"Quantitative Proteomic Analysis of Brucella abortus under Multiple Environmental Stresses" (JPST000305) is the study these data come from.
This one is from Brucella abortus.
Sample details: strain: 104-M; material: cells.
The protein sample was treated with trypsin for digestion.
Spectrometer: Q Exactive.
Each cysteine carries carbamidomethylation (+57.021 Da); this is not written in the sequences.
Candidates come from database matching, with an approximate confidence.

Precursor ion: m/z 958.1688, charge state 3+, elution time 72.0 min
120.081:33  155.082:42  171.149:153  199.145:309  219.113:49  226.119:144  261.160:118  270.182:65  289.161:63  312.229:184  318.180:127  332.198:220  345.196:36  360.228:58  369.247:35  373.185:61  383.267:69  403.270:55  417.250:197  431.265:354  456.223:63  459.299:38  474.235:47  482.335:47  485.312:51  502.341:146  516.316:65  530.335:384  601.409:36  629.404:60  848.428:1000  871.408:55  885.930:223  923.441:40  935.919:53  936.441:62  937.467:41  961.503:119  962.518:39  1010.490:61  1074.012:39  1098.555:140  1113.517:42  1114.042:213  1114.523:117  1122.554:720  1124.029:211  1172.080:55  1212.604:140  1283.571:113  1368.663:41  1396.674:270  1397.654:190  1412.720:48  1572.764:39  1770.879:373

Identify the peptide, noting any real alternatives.
VVLFAVPGAFTPTCSLNHLPGYLENR
Posterior probability: 0.99

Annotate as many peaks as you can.
289.161 -> y2; 848.428 -> y7; 961.503 -> y8; 1098.555 -> y9; 1212.604 -> y10; 1412.720 -> y12; 1572.764 -> y13; 1770.879 -> y15; 885.930 -> y15++; 936.441 -> y16++; 1074.012 -> y19++; 1122.554 -> y20++; 1172.080 -> y21++; 199.145 -> b2; 312.229 -> b3; 459.299 -> b4; 530.335 -> b5; 629.404 -> b6; 1114.042 -> y20-NH3++; 171.149 -> a2; 502.341 -> a5; 601.409 -> a6; 155.082 -> internal PG; 219.113 -> internal FA; 226.119 -> internal PGA; 261.160 -> internal LF; 318.180 -> internal FAV; 332.198 -> internal LFA; 360.228 -> internal VLF; 373.185 -> internal PGAF; 431.265 -> internal VLFA; 474.235 -> internal PGAFT; 120.081 -> Imm-F

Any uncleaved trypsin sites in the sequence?
The peptide contains none.

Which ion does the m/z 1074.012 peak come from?
You are looking at y19++ at m/z 1074.012, which corresponds to the last 19 residues (GAFTPTCSLNHLPGYLENR), charge 2+.

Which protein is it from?
Glutathione-dependent peroxiredoxin (BruAb1_0500, Q57EP3), residues 36 to 61.

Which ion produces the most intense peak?
Ion y7 is the peak at m/z 848.428: the last 7 residues (PGYLENR), charge 1+.